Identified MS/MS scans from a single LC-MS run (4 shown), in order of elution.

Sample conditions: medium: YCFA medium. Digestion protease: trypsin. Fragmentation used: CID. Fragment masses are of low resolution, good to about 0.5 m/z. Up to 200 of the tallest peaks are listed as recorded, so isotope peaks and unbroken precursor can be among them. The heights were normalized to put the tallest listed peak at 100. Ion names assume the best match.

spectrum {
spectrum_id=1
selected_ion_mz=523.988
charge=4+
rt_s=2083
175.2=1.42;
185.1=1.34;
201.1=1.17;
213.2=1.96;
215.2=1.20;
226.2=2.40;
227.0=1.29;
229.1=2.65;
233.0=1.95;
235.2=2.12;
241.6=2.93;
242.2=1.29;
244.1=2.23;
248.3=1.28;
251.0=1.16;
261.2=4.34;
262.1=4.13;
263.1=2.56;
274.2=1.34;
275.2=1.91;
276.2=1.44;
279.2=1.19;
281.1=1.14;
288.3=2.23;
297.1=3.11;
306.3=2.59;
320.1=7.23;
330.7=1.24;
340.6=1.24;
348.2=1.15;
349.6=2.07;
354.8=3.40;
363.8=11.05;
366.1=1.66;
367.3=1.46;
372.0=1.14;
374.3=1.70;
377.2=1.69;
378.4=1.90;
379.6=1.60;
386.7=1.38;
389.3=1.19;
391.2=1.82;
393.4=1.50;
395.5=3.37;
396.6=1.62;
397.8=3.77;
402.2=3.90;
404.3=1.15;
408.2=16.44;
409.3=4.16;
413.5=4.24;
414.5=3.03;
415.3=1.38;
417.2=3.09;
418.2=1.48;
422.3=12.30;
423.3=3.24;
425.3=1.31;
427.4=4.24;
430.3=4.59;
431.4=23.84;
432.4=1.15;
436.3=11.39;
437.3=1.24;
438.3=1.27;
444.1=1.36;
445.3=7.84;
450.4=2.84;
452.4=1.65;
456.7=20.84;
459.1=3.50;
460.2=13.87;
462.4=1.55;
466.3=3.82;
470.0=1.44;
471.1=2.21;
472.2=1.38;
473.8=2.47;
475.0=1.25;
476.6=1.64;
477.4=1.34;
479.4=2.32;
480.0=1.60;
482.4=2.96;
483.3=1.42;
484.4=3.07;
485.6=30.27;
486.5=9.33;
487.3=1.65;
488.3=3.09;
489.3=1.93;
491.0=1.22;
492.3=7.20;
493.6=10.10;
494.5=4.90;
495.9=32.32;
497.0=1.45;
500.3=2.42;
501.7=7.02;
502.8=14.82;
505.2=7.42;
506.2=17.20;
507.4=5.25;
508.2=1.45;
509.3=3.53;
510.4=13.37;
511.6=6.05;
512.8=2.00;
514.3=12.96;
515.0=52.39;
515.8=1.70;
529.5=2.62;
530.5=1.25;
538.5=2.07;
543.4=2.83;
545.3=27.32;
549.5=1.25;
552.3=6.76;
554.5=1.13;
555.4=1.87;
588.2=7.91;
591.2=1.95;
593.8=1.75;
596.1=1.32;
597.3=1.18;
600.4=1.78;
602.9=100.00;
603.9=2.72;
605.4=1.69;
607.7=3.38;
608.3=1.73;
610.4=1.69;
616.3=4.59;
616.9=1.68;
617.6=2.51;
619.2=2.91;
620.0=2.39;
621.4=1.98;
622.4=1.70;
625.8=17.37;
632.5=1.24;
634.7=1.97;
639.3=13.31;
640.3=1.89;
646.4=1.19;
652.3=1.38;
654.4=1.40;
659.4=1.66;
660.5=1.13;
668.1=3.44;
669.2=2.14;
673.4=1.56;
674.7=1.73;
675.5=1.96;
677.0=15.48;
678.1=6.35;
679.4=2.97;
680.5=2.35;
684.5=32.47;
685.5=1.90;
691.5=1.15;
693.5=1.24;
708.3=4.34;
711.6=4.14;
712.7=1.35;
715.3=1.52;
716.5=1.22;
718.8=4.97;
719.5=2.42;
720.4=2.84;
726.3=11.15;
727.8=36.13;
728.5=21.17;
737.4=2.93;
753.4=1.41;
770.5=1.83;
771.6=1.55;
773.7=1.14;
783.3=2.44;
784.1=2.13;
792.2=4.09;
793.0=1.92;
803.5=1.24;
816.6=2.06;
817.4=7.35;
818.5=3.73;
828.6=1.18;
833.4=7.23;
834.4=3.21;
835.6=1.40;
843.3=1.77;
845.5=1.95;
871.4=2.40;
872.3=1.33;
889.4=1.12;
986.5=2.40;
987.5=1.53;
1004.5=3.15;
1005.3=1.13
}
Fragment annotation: [(363.8, "b(7)^2"), (431.4, "y(8)^2"), (456.7, "y(12)^3"), (485.6, "y(13)^3"), (493.6, "b(9)-H2O^2"), (495.9, "y(9)^2"), (502.8, "b(9)^2"), (506.2, "y(4)"), (507.4, "y(4) isotope"), (510.4, "b(5)"), (511.6, "b(5) isotope"), (545.3, "y(10)^2"), (602.9, "y(11)^2"), (639.3, "b(6)"), (640.3, "b(6) isotope"), (684.5, "y(12)^2"), (726.3, "b(7)"), (727.8, "y(13)^2"), (1004.5, "b(9)"), (1005.3, "b(9) isotope")]
Top candidate: DGHTVESYDVEAGKVDEDK [0.99]
Mods: none
Cleavages seen: 8 of 18
Protein's organism: Butyrivibrio fibrisolvens

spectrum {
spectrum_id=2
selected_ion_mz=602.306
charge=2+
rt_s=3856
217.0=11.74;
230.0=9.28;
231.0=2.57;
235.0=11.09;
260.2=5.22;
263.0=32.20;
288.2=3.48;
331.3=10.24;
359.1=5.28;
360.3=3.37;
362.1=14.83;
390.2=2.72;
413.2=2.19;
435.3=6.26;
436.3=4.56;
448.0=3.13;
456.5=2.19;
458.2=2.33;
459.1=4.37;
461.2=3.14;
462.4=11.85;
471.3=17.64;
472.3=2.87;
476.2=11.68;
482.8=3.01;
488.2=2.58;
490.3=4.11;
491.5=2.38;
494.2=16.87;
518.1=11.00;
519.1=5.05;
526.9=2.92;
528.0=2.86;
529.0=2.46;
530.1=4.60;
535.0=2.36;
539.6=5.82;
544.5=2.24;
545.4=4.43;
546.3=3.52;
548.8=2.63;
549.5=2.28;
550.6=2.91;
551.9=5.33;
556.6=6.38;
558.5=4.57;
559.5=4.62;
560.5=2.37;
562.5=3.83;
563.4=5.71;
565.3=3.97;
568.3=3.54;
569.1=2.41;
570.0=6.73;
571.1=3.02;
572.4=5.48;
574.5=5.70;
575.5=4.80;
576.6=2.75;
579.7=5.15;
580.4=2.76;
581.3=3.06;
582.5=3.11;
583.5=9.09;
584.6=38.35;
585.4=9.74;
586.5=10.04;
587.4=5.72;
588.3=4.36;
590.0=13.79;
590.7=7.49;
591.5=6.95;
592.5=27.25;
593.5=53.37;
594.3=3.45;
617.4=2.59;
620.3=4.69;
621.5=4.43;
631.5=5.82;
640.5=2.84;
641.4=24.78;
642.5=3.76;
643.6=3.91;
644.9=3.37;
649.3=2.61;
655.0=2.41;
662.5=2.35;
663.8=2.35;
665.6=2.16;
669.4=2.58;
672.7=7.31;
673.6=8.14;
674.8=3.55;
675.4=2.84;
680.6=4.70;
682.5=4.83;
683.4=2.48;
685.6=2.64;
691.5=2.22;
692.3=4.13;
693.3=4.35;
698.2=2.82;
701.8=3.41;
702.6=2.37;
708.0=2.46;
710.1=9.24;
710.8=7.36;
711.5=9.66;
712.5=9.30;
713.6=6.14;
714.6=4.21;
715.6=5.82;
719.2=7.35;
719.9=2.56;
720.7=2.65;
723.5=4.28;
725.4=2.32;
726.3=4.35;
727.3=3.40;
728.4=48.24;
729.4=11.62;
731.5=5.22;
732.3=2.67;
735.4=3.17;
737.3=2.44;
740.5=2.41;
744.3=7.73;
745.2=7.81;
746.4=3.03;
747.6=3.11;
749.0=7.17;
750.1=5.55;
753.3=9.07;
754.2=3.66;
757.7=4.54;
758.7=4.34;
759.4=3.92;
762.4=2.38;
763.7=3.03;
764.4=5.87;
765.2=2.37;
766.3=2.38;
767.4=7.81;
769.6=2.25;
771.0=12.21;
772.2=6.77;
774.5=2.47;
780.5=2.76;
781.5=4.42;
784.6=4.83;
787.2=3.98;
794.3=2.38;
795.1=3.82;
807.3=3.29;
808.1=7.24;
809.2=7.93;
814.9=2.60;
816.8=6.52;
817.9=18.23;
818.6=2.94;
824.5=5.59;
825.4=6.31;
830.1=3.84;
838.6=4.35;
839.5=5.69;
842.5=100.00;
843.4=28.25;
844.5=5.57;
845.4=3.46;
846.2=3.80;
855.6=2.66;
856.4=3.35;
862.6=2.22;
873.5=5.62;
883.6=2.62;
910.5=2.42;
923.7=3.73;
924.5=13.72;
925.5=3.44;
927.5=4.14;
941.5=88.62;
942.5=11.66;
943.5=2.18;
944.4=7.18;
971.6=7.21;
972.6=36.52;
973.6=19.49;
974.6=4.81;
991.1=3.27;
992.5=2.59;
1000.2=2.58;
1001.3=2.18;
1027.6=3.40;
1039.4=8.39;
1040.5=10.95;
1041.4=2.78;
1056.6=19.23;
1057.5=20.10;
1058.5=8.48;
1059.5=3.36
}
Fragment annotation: [(235.0, "a(2)"), (260.2, "y(2)"), (263.0, "b(2)"), (331.3, "y(3)"), (362.1, "b(3)"), (458.2, "b(4)-H2O"), (462.4, "y(8)-H2O^2"), (471.3, "y(8)^2"), (476.2, "b(4)"), (494.2, "y(4)"), (593.5, "parent-H2O^2"), (641.4, "y(5)"), (642.5, "y(5) isotope"), (692.3, "b(6)-H2O"), (693.3, "b(6)-NH3"), (728.4, "y(6)"), (729.4, "y(6) isotope"), (842.5, "y(7)"), (843.4, "y(7) isotope"), (924.5, "y(8)-NH3"), (925.5, "y(8)-NH3 isotope"), (941.5, "y(8)"), (942.5, "y(8) isotope"), (944.4, "b(8)"), (1040.5, "b(9)-NH3"), (1041.4, "b(9)-NH3 isotope"), (1056.6, "y(9)"), (1057.5, "b(9)"), (1058.5, "b(9) isotope")]
Top candidate: FDVNSFYAIK [0.99]
Mods: none
Cleavages seen: 9 of 9
Protein's organism: Butyrivibrio fibrisolvens

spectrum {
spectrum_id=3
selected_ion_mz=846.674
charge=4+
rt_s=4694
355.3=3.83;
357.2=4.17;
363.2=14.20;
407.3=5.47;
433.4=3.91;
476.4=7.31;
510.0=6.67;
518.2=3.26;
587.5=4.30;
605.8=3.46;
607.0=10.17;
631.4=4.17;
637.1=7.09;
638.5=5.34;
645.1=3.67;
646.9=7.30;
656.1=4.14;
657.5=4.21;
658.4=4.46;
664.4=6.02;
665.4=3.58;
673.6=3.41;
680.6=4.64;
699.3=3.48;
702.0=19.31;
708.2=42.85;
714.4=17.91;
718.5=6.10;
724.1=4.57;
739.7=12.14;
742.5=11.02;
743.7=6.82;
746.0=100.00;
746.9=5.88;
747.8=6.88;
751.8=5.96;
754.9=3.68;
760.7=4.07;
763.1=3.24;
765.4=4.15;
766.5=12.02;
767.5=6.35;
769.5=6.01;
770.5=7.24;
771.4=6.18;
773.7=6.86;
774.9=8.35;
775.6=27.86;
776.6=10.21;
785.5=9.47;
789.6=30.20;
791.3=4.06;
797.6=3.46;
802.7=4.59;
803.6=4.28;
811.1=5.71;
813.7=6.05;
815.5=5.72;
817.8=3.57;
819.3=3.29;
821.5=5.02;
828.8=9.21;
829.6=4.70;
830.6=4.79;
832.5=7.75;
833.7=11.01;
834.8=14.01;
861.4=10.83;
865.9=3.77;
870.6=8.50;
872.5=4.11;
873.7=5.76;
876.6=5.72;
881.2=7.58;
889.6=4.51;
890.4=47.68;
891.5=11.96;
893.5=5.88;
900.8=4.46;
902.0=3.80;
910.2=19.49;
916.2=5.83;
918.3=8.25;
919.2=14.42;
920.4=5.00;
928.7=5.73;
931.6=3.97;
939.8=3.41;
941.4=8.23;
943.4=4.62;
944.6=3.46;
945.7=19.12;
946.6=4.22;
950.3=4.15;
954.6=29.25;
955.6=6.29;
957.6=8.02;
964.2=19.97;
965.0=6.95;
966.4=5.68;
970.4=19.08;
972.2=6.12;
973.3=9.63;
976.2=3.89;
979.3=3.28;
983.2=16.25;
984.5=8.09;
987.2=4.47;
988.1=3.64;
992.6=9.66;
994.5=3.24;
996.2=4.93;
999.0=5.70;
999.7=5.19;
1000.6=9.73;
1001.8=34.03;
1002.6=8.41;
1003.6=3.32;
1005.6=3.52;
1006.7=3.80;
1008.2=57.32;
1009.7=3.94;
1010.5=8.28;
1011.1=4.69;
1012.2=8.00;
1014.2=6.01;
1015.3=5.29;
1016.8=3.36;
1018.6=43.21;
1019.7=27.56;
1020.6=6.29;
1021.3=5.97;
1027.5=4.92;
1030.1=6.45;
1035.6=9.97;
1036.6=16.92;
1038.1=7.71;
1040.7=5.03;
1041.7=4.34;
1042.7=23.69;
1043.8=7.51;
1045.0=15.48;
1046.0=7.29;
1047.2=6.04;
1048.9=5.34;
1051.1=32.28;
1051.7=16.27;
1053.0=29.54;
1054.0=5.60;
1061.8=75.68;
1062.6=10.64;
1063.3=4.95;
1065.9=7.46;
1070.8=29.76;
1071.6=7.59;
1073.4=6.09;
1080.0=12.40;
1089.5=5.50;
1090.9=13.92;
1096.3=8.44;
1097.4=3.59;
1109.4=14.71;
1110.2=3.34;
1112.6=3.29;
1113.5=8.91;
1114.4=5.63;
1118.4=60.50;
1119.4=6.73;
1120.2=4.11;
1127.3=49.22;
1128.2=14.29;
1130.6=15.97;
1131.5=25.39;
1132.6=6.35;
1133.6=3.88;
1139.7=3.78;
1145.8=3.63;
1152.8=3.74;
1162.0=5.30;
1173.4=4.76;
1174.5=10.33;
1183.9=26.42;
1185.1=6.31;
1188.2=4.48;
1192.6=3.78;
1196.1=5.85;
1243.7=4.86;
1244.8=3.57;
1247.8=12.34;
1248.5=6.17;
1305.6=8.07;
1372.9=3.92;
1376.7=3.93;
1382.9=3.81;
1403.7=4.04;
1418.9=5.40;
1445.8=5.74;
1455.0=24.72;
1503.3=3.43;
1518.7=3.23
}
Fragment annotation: [(363.2, "y(3)"), (476.4, "y(4)"), (631.4, "b(5)"), (702.0, "b(12)^2"), (718.5, "y(6)"), (742.5, "b(6)-NH3"), (743.7, "b(6)-NH3 isotope"), (766.5, "b(13)^2"), (775.6, "y(7)"), (776.6, "y(7) isotope"), (890.4, "y(8)"), (891.5, "y(8) isotope"), (910.2, "b(16)-H2O^2"), (919.2, "b(16)^2"), (945.7, "b(8) or b(17)-H2O^2"), (954.6, "b(17)^2"), (1000.6, "y(9)-H2O"), (1018.6, "y(9)"), (1019.7, "y(9) isotope"), (1061.8, "b(19)-H2O^2"), (1070.8, "b(19)^2"), (1118.4, "b(20)-H2O^2"), (1127.3, "b(20)^2"), (1131.5, "y(10)"), (1132.6, "y(10) isotope"), (1183.9, "b(21)^2"), (1247.8, "b(22)^2"), (1305.6, "b(23)^2"), (1455.0, "b(26)^2")]
Top candidate: IFEQLQADSLKEEGTFAMTLIQDGNQIESK [0.99]
Mods: none
Cleavages seen: 13 of 29
Protein's organism: Butyrivibrio fibrisolvens

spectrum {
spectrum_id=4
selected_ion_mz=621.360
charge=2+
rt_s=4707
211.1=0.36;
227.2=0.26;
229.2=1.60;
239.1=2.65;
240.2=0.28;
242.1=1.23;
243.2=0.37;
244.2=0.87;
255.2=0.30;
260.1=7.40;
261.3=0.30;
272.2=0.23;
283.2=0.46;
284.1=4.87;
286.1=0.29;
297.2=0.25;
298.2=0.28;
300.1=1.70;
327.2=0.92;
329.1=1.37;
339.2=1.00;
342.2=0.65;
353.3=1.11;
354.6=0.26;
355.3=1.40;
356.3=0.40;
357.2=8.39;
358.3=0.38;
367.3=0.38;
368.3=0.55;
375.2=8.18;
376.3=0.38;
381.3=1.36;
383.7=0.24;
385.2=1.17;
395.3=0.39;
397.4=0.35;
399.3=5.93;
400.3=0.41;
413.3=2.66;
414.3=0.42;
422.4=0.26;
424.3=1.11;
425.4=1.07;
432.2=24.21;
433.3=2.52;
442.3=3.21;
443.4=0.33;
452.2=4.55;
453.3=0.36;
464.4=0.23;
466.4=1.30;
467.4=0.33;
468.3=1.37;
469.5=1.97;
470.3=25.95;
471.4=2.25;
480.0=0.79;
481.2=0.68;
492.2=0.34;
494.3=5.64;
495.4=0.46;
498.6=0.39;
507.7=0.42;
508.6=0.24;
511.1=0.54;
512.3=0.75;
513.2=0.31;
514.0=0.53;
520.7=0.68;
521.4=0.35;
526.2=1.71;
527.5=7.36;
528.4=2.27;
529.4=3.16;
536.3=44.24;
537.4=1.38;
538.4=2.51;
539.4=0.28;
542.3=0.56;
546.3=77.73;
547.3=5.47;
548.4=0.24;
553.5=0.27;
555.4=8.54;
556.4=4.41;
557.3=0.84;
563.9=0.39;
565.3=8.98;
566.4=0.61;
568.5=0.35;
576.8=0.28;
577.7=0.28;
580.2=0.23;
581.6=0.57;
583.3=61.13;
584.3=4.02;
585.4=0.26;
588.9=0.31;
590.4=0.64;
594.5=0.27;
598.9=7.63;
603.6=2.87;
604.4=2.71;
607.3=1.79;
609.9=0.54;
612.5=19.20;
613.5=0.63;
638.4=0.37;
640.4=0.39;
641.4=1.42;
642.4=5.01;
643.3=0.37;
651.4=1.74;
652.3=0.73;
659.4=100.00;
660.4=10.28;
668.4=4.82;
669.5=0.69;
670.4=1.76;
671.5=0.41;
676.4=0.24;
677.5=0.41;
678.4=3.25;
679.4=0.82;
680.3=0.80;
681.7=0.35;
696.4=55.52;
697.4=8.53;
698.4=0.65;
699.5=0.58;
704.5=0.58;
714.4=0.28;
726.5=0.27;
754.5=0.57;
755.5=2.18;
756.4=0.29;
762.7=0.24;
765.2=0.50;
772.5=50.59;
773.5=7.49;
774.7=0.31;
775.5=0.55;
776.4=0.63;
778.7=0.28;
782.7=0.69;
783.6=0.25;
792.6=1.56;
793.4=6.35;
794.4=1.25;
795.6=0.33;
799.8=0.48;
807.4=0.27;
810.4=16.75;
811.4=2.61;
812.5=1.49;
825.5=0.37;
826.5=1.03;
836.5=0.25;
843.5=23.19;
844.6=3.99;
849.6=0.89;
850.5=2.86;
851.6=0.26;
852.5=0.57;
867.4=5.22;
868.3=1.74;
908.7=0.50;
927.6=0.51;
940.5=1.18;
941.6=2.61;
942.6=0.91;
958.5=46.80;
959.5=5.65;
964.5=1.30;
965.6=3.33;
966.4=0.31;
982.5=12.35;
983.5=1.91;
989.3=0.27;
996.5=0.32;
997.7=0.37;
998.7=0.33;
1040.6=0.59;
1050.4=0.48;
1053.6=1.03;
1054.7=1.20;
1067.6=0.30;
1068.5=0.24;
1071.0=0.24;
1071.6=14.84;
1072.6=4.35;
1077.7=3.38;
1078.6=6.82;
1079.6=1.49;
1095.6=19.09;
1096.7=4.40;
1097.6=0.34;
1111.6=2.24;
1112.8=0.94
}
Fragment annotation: [(260.1, "y(2)"), (284.1, "b(3)"), (357.2, "y(3)-H2O"), (358.3, "y(3)-H2O isotope"), (375.2, "y(3)"), (376.3, "y(3) isotope"), (399.3, "b(4)"), (400.3, "b(4) isotope"), (432.2, "y(4)"), (433.3, "y(4) isotope"), (442.3, "a(5)"), (452.2, "b(5)-H2O"), (453.3, "b(5)-H2O isotope"), (470.3, "b(5)"), (471.4, "b(5) isotope"), (536.3, "y(10)^2"), (546.3, "y(5)"), (547.3, "y(5) isotope"), (555.4, "a(6)"), (565.3, "b(6)-H2O"), (566.4, "b(6)-H2O isotope"), (583.3, "b(6)"), (584.3, "b(6) isotope"), (612.5, "parent-H2O^2"), (642.4, "y(6)-NH3"), (643.3, "y(6)-NH3 isotope"), (659.4, "y(6)"), (660.4, "y(6) isotope"), (668.4, "a(7)"), (678.4, "b(7)-H2O"), (679.4, "b(7)-H2O isotope"), (696.4, "b(7)"), (697.4, "b(7) isotope"), (755.5, "y(7)-NH3"), (756.4, "y(7)-NH3 isotope"), (772.5, "y(7)"), (773.5, "y(7) isotope"), (793.4, "b(8)-NH3"), (794.4, "b(8)-NH3 isotope"), (810.4, "b(8)"), (811.4, "b(8) isotope"), (843.5, "y(8)"), (844.6, "y(8) isotope"), (850.5, "b(9)-NH3"), (851.6, "b(9)-NH3 isotope"), (867.4, "b(9)"), (868.3, "b(9) isotope"), (941.6, "y(9)-NH3"), (942.6, "y(9)-NH3 isotope"), (958.5, "y(9)"), (959.5, "y(9) isotope"), (965.6, "b(10)-NH3"), (966.4, "b(10)-NH3 isotope"), (982.5, "b(10)"), (983.5, "b(10) isotope"), (1071.6, "y(10)"), (1072.6, "y(10) isotope"), (1077.7, "b(11)-H2O"), (1078.6, "b(11)-NH3"), (1079.6, "b(11)-NH3 isotope"), (1095.6, "b(11)"), (1096.7, "b(11) isotope")]
Top candidate: GIIDAILNGDIK [0.99]
Mods: none
Cleavages seen: 10 of 11
Protein's organism: Butyrivibrio fibrisolvens